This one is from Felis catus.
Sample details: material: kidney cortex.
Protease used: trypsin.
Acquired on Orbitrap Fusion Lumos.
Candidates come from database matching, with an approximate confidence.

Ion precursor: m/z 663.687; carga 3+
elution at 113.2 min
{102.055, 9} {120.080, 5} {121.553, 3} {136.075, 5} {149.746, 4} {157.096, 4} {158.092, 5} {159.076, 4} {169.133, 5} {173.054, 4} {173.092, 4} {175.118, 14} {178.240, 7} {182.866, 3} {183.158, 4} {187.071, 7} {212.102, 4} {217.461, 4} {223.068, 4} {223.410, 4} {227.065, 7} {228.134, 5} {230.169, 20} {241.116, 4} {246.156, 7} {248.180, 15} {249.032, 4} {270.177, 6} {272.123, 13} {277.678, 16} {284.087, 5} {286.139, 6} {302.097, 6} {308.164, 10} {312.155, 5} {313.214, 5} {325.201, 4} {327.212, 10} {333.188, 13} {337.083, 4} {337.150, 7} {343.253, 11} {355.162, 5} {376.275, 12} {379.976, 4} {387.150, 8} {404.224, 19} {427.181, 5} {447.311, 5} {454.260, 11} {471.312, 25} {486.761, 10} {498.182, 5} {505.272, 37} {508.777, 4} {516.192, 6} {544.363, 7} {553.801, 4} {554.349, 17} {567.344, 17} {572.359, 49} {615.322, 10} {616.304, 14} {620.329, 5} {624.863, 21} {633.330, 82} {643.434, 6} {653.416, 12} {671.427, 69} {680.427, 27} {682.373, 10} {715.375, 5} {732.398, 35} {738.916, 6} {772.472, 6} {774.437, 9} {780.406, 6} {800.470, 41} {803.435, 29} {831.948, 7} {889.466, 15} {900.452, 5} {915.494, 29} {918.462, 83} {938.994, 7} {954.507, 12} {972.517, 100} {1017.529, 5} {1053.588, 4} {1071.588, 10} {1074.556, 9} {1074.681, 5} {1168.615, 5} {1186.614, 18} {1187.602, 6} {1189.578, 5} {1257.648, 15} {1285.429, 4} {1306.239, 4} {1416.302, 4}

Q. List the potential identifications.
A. (tmt)-LQTVEDGVDAVQTASAR, probability 0.99

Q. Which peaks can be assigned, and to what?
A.
  175.118 y1
  246.156 y2
  333.188 y3
  404.224 y4
  505.272 y5
  633.330 y6
  732.398 y7
  803.435 y8
  918.462 y9
  1017.529 y10
  1074.556 y11
  1189.578 y12
  343.253 b1
  471.312 b2
  572.359 b3
  671.427 b4
  800.470 b5
  915.494 b6
  972.517 b7
  1071.588 b8
  1186.614 b9
  1257.648 b10
  158.092 y1-NH3
  615.322 y6-H2O
  616.304 y6-NH3
  308.164 y6-H2O++
  715.375 y7-NH3
  900.452 y9-H2O
  554.349 b3-H2O
  653.416 b4-H2O
  954.507 b7-H2O
  544.363 a3
  643.434 a4
  772.472 a5
  157.096 int. GV
  159.076 int. AS
  173.054 int. DG
  173.092 int. TA
  187.071 int. DA
  228.134 int. VQ
  272.123 int. DGV
  284.087 int. EDG-H2O
  286.139 int. VDA
  302.097 int. EDG
  387.150 int. DGVD
  102.055 imm(E)
  230.169 whole tag